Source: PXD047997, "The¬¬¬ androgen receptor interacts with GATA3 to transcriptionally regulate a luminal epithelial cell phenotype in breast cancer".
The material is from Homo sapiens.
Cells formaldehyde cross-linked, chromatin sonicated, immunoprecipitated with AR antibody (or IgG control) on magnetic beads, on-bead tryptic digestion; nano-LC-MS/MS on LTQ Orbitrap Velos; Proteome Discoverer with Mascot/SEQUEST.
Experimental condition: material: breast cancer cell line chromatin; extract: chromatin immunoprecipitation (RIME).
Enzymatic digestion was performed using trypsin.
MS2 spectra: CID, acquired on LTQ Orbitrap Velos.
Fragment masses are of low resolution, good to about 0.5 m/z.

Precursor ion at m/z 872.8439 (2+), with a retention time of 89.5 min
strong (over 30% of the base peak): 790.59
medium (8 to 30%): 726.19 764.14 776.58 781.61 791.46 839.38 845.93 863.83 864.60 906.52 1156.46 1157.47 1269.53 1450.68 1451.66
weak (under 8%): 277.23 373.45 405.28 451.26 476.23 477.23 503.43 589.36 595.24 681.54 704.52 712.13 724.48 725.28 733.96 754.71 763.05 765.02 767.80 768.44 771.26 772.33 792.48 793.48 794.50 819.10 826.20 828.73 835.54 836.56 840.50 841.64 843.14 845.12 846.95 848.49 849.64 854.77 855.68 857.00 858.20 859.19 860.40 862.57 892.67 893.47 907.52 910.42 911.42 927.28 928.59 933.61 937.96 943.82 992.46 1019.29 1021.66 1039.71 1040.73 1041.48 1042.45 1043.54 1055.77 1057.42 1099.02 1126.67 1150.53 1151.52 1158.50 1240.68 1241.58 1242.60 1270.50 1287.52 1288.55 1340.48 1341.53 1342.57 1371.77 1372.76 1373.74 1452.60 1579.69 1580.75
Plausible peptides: {"FAWAIDMADEDYEF with a sodium ion in place of a proton (+21.982 Da) (unlocalised)": 0.90}
Fragment assignments: {"277.23": "y2-H2O", "405.28": "b3", "476.23": "b4", "477.23": "b4 isotope", "589.36": "b5", "595.24": "y4", "704.52": "b6", "724.48": "y5", "790.59": "y13-H2O++ or b13++", "835.54": "b7", "836.56": "b7 isotope", "839.38": "y6", "840.50": "y6 isotope", "863.83": "p-H2O++", "906.52": "b8", "907.52": "b8 isotope", "910.42": "y7", "911.42": "y7 isotope", "1021.66": "b9", "1041.48": "y8", "1042.45": "y8 isotope", "1150.53": "b10", "1151.52": "b10 isotope", "1156.46": "y9", "1157.47": "y9 isotope", "1269.53": "y10", "1270.50": "y10 isotope", "1287.52": "b11", "1288.55": "b11 isotope", "1450.68": "b12", "1451.66": "b12 isotope"}